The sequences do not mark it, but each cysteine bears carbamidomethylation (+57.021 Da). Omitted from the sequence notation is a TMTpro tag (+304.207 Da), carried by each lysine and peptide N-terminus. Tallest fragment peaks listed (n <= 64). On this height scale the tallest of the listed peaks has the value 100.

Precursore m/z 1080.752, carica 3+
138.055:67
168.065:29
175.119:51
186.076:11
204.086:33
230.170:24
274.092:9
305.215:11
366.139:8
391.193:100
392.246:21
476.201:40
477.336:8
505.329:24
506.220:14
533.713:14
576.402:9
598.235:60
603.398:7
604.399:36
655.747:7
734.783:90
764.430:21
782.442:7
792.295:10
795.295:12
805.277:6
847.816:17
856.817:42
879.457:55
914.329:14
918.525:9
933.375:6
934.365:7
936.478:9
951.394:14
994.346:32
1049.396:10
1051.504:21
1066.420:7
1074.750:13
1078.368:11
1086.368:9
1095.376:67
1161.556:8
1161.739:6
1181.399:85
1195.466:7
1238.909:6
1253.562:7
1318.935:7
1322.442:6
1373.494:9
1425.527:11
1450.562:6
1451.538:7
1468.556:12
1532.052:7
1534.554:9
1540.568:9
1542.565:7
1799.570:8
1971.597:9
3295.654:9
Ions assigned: 175.119 -> y1, 391.193 -> y3, 506.220 -> y4, 795.295 -> y6, 951.394 -> y7, 476.201 -> y7^2+, 1066.420 -> y8, 533.713 -> y8^2+, 1195.466 -> y9, 598.235 -> y9^2+, 655.747 -> y10^2+, 1468.556 -> y12, 734.783 -> y12^2+, 792.295 -> y13^2+, 856.817 -> y14^2+, 914.329 -> y15^2+, 994.346 -> y16^2+, 1095.376 -> y18^2+, 1181.399 -> y20^2+, 1238.909 -> y21^2+, 1318.935 -> y22^2+, 392.246 -> b1, 505.329 -> b2, 604.399 -> b3, 764.430 -> b4, 879.457 -> b5, 936.478 -> b6, 1051.504 -> b7, 1253.562 -> b9, 1425.527 -> b22^2+, 933.375 -> y7-18, 934.365 -> y7-17, 1049.396 -> y8-17, 1451.538 -> y12-17, 847.816 -> y14-18^2+, 1086.368 -> y18-18^2+, 477.336 -> a2, 576.402 -> a3, 1074.750 -> p-18^3+, 305.215 -> tag ion
Best hit: SLVCN(+0.98)GDSDCDEDSADEDRCEDSER, almost certain
Modifications: deamidation on N5; Matched intensity: 76%; Bonds covered: 20 of 24; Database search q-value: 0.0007; Order taken from the database: S8-D9, S14-A15, C20-E21, S23-E24

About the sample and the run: Biological source: Homo sapiens. Peptides were produced with trypsin as the protease. Peptides were fragmented with HCD and the spectra were recorded on Orbitrap Exploris 480.